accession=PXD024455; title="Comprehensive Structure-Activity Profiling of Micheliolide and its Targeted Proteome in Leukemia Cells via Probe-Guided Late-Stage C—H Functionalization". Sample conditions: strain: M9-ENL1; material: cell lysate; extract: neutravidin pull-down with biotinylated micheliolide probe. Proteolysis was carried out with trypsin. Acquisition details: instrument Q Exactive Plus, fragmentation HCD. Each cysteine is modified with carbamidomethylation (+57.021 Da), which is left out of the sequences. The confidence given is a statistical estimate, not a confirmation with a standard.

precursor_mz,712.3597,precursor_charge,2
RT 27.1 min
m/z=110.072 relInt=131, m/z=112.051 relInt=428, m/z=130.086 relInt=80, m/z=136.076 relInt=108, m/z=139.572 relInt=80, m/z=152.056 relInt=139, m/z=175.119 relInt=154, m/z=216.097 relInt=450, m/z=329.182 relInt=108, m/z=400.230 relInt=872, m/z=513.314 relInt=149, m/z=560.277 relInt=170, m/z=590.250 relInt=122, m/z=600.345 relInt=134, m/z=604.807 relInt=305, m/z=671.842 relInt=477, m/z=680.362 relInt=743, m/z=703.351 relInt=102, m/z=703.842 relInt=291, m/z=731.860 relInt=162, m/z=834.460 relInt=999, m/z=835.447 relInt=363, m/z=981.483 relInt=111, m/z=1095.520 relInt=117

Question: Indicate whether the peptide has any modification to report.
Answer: The answer is yes: oxidation on M5.

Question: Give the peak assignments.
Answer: y1+ at 175.119, y3+ at 400.230, y4+ at 513.314, y5+ at 600.345, y7+ at 834.460, y8+ at 981.483, y9+ at 1095.520, y10++ at 604.807, b2+ at 216.097, b3+ at 329.182, b5+ at 590.250, prec-CH4SO++ at 680.362, prec-H2O++ at 703.351, prec-NH3++ at 703.842, Imm-H at 110.072

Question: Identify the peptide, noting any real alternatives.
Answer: TNLNM[Oxidation]PHSLPQR
Posterior probability: 99%

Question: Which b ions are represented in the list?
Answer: b2, b3 and b5.

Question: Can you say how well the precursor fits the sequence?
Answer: The error is +0.7 ppm, given a calculated m/z of 712.3592.